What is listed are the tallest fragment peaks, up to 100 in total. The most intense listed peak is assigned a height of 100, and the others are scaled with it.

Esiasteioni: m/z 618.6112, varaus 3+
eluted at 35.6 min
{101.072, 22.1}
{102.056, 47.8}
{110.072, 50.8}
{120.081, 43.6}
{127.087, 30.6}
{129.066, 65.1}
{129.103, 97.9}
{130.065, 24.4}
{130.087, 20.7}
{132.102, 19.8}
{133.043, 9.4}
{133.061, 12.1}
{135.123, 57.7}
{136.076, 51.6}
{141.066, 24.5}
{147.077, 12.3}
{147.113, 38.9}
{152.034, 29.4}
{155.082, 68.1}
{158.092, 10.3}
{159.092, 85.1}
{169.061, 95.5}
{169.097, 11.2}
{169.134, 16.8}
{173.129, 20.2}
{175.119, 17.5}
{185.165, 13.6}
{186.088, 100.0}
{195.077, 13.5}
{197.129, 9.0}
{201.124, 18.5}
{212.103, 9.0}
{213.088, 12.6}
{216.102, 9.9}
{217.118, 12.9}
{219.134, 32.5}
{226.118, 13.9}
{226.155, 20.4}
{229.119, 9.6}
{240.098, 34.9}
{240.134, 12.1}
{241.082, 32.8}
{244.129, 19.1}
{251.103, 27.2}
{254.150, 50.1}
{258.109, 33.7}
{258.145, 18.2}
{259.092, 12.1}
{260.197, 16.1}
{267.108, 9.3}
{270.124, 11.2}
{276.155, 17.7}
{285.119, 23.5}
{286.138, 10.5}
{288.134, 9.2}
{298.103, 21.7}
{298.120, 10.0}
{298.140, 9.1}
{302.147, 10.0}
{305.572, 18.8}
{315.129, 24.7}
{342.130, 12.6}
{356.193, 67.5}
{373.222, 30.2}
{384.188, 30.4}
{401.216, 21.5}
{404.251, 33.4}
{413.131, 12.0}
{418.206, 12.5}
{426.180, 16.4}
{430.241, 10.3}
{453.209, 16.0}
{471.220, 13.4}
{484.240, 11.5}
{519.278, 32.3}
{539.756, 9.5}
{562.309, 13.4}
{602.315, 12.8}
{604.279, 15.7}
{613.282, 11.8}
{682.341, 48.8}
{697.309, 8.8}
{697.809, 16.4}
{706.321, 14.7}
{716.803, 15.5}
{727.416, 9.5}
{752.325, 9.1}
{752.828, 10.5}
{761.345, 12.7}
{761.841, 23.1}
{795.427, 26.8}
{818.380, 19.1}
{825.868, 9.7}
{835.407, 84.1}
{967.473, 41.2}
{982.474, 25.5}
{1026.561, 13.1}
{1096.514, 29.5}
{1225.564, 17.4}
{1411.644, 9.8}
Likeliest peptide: GQEQWEEGDLYDKEK, 99%
Modified residues: none | Precursor mass error: +0.1 ppm | Matched intensity: 41% | Bond coverage: 12 of 14 | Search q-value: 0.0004 | Taxon: Mus musculus | Measured neutral mass: 1852.812 Da | Cleavage: one end was not made by the enzyme | Residues whose order the peaks leave open: G1-Q2, G8-D9
Marked peaks: 147.11 is y1, 276.16 is y2, 404.25 is y3, 519.28 is y4, 682.34 is y5, 795.43 is y6, 967.47 is y8, 484.24 is y8++, 1096.51 is y9, 1225.56 is y10, 613.28 is y10++, 1411.64 is y11, 706.32 is y11++, 186.09 is b2, 315.13 is b3, 129.10 is y1-H2O, 130.09 is y1-NH3, 258.15 is y2-H2O, 539.76 is y9-H2O++, 604.28 is y10-H2O++, 697.81 is y11-NH3++, 761.35 is y12-H2O++, 761.84 is y12-NH3++, 825.87 is y13-H2O++, 169.06 is b2-NH3, 298.10 is b3-NH3, 158.09 is a2, 286.14 is GDL internal, 101.07 is imm Q, 102.06 is imm E, 136.08 is imm Y, 159.09 is imm W

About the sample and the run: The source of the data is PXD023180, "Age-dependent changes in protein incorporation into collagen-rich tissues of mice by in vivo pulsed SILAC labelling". Material from Mus musculus was analysed. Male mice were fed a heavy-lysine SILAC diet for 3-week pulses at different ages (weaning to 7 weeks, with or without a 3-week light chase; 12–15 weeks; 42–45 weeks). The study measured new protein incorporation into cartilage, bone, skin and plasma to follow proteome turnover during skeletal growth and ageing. Sample details: treatment: pulsed SILAC heavy lysine diet. Proteins were proteolysed with trypsin. The spectra were recorded with HCD fragmentation.